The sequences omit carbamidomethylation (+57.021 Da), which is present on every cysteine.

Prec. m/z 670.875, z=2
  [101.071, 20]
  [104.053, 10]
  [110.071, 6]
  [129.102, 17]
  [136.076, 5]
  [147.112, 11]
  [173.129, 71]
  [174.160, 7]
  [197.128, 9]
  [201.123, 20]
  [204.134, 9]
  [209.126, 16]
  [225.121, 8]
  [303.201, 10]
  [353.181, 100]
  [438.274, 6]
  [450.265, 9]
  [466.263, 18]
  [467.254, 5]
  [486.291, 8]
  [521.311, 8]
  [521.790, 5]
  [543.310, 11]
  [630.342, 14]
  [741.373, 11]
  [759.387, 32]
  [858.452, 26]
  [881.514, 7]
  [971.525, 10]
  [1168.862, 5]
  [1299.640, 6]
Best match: QIQLVQ[Deamidated]SGPELK - firm
Intensity explained: 57% | Backbone bonds with an ion: 7 of 11 | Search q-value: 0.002 | Precursor neutral mass: 1339.735 Da | Residues whose order the peaks leave open: Q1-Q3, P9-L11
Assignments:
y1	147.112
y4	486.291
y5	543.310
y6	630.342
y7	759.387
y8	858.452
y9	971.525
y1-18	129.102
y7-18	741.373
b2-17	225.121
b3-17	353.181
b4-17	466.263
a1	101.071

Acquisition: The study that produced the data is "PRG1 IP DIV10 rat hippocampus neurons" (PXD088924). This sample is of Rattus norvegicus origin. Protein cleavage by trypsin. MS/MS acquired on Q Exactive HF-X. Multiply charged fragments may be listed at their singly charged m/z, since the data were charge-deconvoluted.